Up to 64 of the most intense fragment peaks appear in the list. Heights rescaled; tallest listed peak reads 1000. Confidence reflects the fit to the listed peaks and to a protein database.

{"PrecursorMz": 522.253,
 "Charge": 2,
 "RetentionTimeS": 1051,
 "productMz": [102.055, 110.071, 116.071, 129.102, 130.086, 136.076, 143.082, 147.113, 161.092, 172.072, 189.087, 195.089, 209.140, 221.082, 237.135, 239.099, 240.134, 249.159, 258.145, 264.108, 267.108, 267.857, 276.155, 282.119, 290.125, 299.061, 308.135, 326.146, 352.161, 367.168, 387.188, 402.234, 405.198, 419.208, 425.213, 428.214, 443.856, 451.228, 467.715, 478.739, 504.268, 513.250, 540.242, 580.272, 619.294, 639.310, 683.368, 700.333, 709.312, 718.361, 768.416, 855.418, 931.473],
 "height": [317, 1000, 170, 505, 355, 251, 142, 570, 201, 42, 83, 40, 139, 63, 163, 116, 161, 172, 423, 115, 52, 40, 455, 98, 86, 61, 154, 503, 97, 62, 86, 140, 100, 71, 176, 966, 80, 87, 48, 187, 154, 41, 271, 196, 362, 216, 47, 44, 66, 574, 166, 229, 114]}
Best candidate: STHVDVEEK [0.99]
Mods: none | Calculated mass: 1042.4931 Da | Backbone bonds with an ion: 8 of 8 | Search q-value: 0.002 | Species: Plasmodium falciparum | Measured neutral mass: 1042.491 Da | Order not shown by the fragments: none
Labelled peaks:
mz,ion
110.071,imm(H)
428.214,y7++
718.361,y6
147.113,y1
129.102,y1-H2O
326.146,b3
276.155,y2
258.145,y2-H2O
619.294,y5
130.086,y1-NH3
102.055,imm(E)
540.242,b5
855.418,y7
639.310,b6
161.092,a2
478.739,y8++
425.213,b4
237.135,int. HV
308.135,b3-H2O
504.268,y4
209.140,int. HV-CO
405.198,y3
352.161,int. HVD
451.228,int. HVDV
387.188,y3-H2O
189.087,b2
419.208,y7-H2O++
513.250,prec-H2O++

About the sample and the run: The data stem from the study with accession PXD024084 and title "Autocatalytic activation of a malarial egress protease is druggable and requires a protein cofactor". Sample origin: Plasmodium falciparum 3D7. Experimental condition: material: schizonts (in human erythrocytes); extract: anti-HA immunoprecipitate, SDS-PAGE gel band; fraction: gel band C. Proteins were proteolysed with trypsin. Instrument: Orbitrap Fusion Lumos, HCD.